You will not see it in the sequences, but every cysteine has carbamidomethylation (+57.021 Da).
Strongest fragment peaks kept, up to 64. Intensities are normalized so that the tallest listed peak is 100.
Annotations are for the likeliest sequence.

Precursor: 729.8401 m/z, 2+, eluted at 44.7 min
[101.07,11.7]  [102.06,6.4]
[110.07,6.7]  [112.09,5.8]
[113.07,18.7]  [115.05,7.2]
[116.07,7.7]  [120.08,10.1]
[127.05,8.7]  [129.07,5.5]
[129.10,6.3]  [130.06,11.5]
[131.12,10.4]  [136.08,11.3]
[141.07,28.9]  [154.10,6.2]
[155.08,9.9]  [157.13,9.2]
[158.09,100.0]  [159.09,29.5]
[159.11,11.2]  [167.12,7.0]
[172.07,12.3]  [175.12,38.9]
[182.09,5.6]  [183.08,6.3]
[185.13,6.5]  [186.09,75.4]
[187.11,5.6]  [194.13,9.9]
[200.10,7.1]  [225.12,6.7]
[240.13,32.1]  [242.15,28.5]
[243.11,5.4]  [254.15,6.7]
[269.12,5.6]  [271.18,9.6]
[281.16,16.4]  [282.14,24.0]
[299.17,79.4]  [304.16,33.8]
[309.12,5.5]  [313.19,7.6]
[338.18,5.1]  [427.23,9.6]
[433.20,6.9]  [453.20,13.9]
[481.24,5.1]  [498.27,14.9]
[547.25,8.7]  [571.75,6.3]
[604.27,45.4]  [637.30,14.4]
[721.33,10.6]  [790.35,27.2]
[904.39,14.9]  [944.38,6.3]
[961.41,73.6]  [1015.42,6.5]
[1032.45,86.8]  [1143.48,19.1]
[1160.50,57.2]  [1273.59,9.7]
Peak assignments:
  175.12 y1
  304.16 y2
  433.20 y3
  547.25 y4
  604.27 y5
  790.35 y6
  904.39 y7
  961.41 y8
  1032.45 y9
  1160.50 y10
  1273.59 y11
  637.30 y11^2
  186.09 b2
  299.17 b3
  427.23 b4
  498.27 b5
  944.38 y8-17
  1015.42 y9-17
  1143.48 y10-17
  571.75 y10-18^2
  281.16 b3-18
  282.14 b3-17
  481.24 b5-17
  158.09 a2
  271.18 a3
  721.33 p-17^2
  129.07 internal-AG
  157.13 internal-AL-28
  172.07 internal-GN
  185.13 internal-AL
  200.10 internal-QA
  242.15 internal-LQ
  243.11 internal-AGN
  313.19 internal-ALQ
  101.07 Imm-Q
  102.06 Imm-E
  112.09 Imm-R-17
  159.09 Imm-W
Best match: NALQAGNWGNEER [99%]
PTMs: none
Elemental formula: C60H91N21O22
Theoretical neutral mass: 1457.6648 Da
Precursor mass error: +0.6 ppm
Matched intensity: 78%
From protein: Galectin (bma-lec-1, A0A0K0JMF7)
Taxon: Brugia malayi
Order not fixed by the main ion series: N1-A2

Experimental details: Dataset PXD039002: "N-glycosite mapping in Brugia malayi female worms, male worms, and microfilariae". The sample derives from Brugia malayi. Experimental condition: material: microfilariae; time: microfilariae; treatment: PNGase F deglycosylation in 18O water; extract: total tryptic peptides (no enrichment). Proteolytic enzyme: trypsin. Fragmentation: HCD; instrument: Q Exactive.